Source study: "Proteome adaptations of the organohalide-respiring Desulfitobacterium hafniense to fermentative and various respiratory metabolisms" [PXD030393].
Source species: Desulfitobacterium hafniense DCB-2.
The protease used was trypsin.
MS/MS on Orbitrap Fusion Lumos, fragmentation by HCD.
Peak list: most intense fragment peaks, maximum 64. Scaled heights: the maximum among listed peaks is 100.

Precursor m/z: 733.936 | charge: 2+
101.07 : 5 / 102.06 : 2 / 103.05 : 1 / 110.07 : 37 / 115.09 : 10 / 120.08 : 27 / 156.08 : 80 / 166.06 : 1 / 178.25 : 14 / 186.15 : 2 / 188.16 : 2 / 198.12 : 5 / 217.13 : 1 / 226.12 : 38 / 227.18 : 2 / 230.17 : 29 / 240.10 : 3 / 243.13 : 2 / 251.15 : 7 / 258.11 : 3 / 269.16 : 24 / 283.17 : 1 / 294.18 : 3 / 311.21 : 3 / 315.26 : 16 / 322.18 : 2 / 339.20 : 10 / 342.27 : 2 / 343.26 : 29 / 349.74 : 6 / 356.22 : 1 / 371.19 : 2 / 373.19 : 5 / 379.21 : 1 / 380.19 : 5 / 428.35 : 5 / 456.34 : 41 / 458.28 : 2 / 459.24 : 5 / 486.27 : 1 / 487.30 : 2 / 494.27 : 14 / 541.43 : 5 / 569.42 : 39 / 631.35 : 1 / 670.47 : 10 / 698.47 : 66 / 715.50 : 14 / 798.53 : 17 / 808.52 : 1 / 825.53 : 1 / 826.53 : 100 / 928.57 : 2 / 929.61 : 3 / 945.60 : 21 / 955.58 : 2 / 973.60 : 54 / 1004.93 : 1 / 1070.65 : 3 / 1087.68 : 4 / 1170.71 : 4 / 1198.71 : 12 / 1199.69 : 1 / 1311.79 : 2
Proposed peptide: (tmt)-ILLEQFPQIH
Match probability: 99%
Elemental formula: C67[13C]4H112N15[15N]O17
Share of listed intensity explained: 90%
Source protein: Transcriptional regulator, TetR family (Dhaf_2656, B8FW70)
Protein's organism: Desulfitobacterium hafniense
Specificity: one end was not made by the enzyme
Explained peaks:
101.07: imm Q
102.06: imm E
110.07: imm H
120.08: imm F
156.08: y1
198.12: internal-PQ-CO
226.12: internal-PQ
227.18: internal-LL
230.17: whole tag
240.10: internal-EQ-H2O
243.13: internal-LE
251.15: y2-H2O
258.11: internal-EQ
269.16: y2
315.26: a1
339.20: internal-PQI
343.26: b1
356.22: internal-LLE
371.19: internal-LEQ
373.19: internal-QFP
379.21: y3-H2O
380.19: y3-NH3
428.35: a2
456.34: b2
486.27: internal-FPQI
494.27: y4
541.43: a3
569.42: b3
670.47: a4
698.47: b4
798.53: a5
808.52: b5-H2O
826.53: b5
945.60: a6
955.58: b6-H2O
973.60: b6
1070.65: b7
1170.71: a8
1198.71: b8
1311.79: b9